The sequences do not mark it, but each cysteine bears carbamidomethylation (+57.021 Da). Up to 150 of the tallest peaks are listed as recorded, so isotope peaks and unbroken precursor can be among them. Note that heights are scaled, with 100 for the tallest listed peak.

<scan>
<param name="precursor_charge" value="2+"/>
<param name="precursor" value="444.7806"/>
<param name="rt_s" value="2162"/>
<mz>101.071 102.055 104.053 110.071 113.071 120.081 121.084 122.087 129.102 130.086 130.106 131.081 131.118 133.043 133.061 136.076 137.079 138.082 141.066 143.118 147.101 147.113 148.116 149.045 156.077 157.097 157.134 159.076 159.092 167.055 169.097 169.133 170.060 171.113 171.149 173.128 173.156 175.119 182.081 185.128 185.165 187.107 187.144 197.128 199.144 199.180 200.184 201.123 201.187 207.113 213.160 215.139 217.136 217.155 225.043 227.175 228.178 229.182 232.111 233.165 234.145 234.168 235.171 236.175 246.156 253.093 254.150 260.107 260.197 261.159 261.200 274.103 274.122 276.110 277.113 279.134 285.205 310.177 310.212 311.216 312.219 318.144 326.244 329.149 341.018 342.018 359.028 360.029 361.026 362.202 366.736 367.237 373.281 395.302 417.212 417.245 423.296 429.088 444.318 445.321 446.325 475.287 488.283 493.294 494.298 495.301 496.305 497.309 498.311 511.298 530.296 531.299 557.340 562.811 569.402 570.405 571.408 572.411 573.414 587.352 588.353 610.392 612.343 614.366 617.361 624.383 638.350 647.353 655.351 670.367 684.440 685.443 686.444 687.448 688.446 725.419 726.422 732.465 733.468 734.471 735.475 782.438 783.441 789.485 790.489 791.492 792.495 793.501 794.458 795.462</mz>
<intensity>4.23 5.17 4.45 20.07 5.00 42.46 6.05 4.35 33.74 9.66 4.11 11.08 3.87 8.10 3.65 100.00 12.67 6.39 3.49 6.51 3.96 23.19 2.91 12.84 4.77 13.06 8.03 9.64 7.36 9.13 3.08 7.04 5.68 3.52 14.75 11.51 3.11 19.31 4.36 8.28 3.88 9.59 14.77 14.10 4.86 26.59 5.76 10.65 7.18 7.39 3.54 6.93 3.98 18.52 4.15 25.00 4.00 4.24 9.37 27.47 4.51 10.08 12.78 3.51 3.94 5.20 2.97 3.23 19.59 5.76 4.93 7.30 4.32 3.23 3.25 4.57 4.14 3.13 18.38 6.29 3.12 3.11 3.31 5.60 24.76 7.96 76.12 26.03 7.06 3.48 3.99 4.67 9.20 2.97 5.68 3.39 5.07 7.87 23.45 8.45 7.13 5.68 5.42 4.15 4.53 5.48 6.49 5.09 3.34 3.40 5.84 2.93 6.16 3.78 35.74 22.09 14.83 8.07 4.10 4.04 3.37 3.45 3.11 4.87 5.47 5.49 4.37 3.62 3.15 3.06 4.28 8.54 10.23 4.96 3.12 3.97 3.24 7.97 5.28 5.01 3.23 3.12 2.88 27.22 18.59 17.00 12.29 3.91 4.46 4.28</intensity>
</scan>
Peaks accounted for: a2 (129.102) | y1-NH3 (130.086) | a2 13C (130.106) | imm Y (136.076) | imm Y 13C (137.079) | y1 (147.113) | y1 13C (148.116) | b2 (157.097) | y2 (260.197) | y2 13C (261.200) | y5²⁺ (285.205) | internal-PVI (310.212) | internal-PVI 13C (311.216) | internal-PVI 13C2 (312.219) | internal-GYP (318.144) | internal-VII (326.244) | y6²⁺ (366.736) | y3 (373.281) | b4 (417.212) | internal-PVII (423.296) | y5 (569.402) | y5 13C (570.405) | y5 13C2 (571.408) | y5 13C3 (572.411) | y6 (732.465) | y6 13C (733.468) | y6 13C2 (734.471) | y6 13C3 (735.475) | y7 (789.485) | y7 13C (790.489) | y7 13C2 (791.492) | y7 13C3 (792.495)
Rank 1: VGYPVIIK
Conf.: 99%
Close rivals: nothing close
Modifications: none; Theoretical neutral mass: 887.5480 Da; Share of listed intensity explained: 33%; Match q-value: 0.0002; Measured neutral mass: 887.547 Da; Order not shown by the fragments: none

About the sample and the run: Digestion of the proteins employed trypsin. MS instrument: Orbitrap Fusion | fragmentation: HCD.